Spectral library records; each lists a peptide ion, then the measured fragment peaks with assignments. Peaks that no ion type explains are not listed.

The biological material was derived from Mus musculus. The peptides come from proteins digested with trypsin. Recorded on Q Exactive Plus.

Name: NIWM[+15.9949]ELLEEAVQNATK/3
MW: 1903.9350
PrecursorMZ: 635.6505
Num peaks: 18
200.139 100 a2+
210.123 19 b2-H2O+
228.134 34 b2+
243.133 18 int. EL
259.091 25 int. EE
334.120 27 int. WM[+15.9949]
416.211 17 y4-NH3+
433.238 61 y4+
463.161 21 int. WM[+15.9949]E
543.284 21 y5-H2O+
544.274 25 y5-NH3+
561.297 67 y5+
660.370 95 y6+
690.298 25 b5+
731.403 74 y7+
803.377 24 b6+
860.450 54 y8+
989.486 26 y9+
Est. probability: 0.98

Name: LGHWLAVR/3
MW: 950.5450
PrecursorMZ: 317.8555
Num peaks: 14
72.081 6 imm(V)
86.097 100 imm(L/I)
110.071 18 imm(H)
143.118 5 a2+
159.091 13 imm(W)
167.093 17 int. GH-CO
175.119 23 y1+
195.087 46 int. GH
274.187 8 y2+
308.171 6 b3+
345.224 24 y3+
381.166 9 int. GHW
458.308 20 y4+
644.386 41 y5+
Est. probability: 0.99

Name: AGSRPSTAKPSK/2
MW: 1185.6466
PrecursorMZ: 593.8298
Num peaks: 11
84.082 27 imm(K-NH3)
129.066 6 b2+
129.103 47 y1-H2O+
130.086 7 y1-NH3+
147.113 21 y1+
234.144 9 y2+
313.187 8 y3-H2O+
331.197 70 y3+
372.197 9 b4+
728.374 7 b8+
856.466 100 b9+
Est. probability: 0.99

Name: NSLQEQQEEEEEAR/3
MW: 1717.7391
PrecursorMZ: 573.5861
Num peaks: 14
158.092 14 y1-NH3+
174.087 10 a2+
175.119 100 y1+
202.082 18 b2+
246.156 29 y2+
297.156 10 b3-H2O+
315.165 20 b3+
375.198 19 y3+
504.241 28 y4+
615.273 9 y5-H2O+
633.281 40 y5+
744.313 11 y6-H2O+
762.325 43 y6+
891.370 26 y7+
Est. probability: 0.99

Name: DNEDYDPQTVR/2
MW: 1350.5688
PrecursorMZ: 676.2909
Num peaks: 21
101.071 3 imm(Q)
102.055 8 imm(E)
136.076 11 imm(Y)
175.119 16 y1+
202.082 3 a2+
212.066 6 b2-H2O+
213.052 10 b2-NH3+
230.077 25 b2+
245.077 2 int. ED
274.186 6 y2+
342.093 10 b3-NH3+
359.120 5 b3+
375.237 5 y3+
457.118 7 b4-NH3+
474.141 3 b4+
583.315 2 y5-NH3+
600.345 100 y5+
715.370 16 y6+
878.440 14 y7+
993.461 15 y8+
1122.492 8 y9+
Est. probability: 0.99